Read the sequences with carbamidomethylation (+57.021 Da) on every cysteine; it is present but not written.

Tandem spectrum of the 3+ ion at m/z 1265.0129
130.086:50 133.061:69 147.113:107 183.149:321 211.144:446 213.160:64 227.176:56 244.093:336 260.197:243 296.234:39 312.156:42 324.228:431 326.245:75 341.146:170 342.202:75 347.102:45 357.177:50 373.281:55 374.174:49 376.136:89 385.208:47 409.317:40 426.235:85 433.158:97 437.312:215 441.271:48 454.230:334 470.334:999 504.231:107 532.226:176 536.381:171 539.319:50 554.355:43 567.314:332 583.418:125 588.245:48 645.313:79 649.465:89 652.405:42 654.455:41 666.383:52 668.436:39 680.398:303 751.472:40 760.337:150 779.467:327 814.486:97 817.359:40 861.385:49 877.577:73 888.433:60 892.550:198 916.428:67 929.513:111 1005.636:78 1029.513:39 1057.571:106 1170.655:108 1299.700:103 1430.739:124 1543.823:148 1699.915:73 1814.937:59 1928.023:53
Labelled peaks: 147.113 [y1], 260.197 [y2], 373.281 [y3], 470.334 [y4], 583.418 [y5], 654.455 [y6], 814.486 [y7], 929.513 [y8], 1057.571 [y9], 1170.655 [y10], 1299.700 [y11], 1430.739 [y12], 1543.823 [y13], 1699.915 [y15], 1814.937 [y16], 1928.023 [y17], 244.093 [b2], 341.146 [b3], 454.230 [b4], 567.314 [b5], 680.398 [b6], 779.467 [b7], 892.550 [b8], 1005.636 [b9], 130.086 [y1-NH3], 426.235 [a4], 539.319 [a5], 652.405 [a6], 751.472 [a7], 183.149 [PI-CO internal], 211.144 [PI internal], 213.160 [LV internal], 227.176 [II internal], 324.228 [PII internal], 326.245 [ILV internal], 342.202 [LLD internal], 347.102 [DCA internal], 357.177 [LQD internal], 374.174 [LME internal], 376.136 [PM(+15.99)M internal], 385.208 [GVLD internal], 433.158 [PM(+15.99)MG internal], 437.312 [PIIL internal], 441.271 [VLLD internal], 532.226 [PM(+15.99)MGV internal], 536.381 [PIILV internal], 645.313 [PM(+15.99)MGVL internal], 649.465 [PIILVL internal]
Sequence: DQPIILVLLDITPM(+15.99)MGVLDGVLMELQDCALPLLK [possible]; or DQPIILVLLDITPMM(+15.99)GVLDGVLMELQDCALPLLK [possible]
The site of the modification is ambiguous.
Protein: Malate dehydrogenase, cytoplasmic (MDH1, P40925)
Organism: Homo sapiens

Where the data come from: Biological source: Homo sapiens. Recorded for this sample: clinical group: histologically normal; time: fetal; material: heart; extract: SDS-PAGE gel protein fractionation; method: gel fractionation, LTQ Orbitrap Velos; fraction: 18. Digestion was done with trypsin. Precursor fragmentation: HCD.